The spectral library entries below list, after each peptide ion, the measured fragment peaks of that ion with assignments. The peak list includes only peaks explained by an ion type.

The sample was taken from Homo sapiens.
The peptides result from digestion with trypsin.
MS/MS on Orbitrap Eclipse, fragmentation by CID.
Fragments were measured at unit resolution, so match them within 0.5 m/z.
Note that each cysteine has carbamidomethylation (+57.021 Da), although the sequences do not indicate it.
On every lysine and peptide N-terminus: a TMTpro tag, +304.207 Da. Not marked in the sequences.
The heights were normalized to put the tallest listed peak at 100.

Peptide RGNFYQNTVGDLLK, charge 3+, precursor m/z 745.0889
peak_mz 451.36 intensity 39 label y_1
peak_mz 452.23 intensity 12 label y_1 isotope
peak_mz 564.47 intensity 37 label y_2
peak_mz 565.39 intensity 16 label y_2 isotope
peak_mz 593.20 intensity 18 label b_7^2
peak_mz 643.73 intensity 54 label b_8^2
peak_mz 677.56 intensity 31 label y_3
peak_mz 678.58 intensity 15 label y_3 isotope
peak_mz 693.19 intensity 54 label b_9^2
peak_mz 721.31 intensity 9 label b_10^2
peak_mz 779.27 intensity 100 label b_11^2
peak_mz 792.57 intensity 12 label y_4
peak_mz 835.83 intensity 50 label b_12^2
peak_mz 849.57 intensity 37 label y_5
peak_mz 948.67 intensity 11 label y_6
Assignment confidence: 99%